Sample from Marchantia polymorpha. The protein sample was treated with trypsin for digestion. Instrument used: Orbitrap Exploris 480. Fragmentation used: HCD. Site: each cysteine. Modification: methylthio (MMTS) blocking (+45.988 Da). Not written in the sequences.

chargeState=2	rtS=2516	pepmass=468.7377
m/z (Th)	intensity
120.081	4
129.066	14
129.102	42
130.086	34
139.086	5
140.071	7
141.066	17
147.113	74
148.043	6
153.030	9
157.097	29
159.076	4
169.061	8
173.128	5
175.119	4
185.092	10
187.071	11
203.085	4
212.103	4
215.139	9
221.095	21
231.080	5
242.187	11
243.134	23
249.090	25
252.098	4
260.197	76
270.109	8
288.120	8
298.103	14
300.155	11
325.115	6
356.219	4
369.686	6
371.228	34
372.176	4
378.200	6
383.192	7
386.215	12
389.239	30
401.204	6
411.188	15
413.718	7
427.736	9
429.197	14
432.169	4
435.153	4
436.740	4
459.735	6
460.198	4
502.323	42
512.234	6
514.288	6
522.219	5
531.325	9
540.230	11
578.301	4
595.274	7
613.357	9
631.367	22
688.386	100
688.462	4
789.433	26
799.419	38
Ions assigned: {"y1 +K": 147.11, "y2 +L": 260.20, "y3 +E": 389.24, "y4 +I": 502.32, "y5 +E": 631.37, "y6 +G": 688.39, "y7 +T": 789.43, "b2 +M[Oxidation]T": 249.09, "b4 +GE": 435.15, "y1-18": 129.10, "y1-17": 130.09, "y2-18": 242.19, "y3-18": 371.23, "y5-18": 613.36, "y7-18^2+": 386.22, "b2-64": 185.09, "b2-18": 231.08, "a2": 221.10, "precursor-64^2+": 436.74, "precursor-18^2+": 459.74, "int(TG-18)": 141.07, "int(TG)": 159.08, "int(GE-18)": 169.06, "int(GE)": 187.07, "int(EI-28)": 215.14, "int(EI)": 243.13, "int(TGE-18)": 270.11, "int(TGE)": 288.12, "int(GEI)": 300.16, "int(IEL)": 356.22, "int(EIE)": 372.18, "int(TGEI)": 401.20, "int(GEIE)": 429.20}
Possible peptides:
- M[Oxidation]TGEIELK [99%]
Mods: oxidation on M1
Formula: C39H69N9O15S
Error: -2.7 ppm
Backbone bonds with an ion: 7 of 7
Neutral mass: 935.461 Da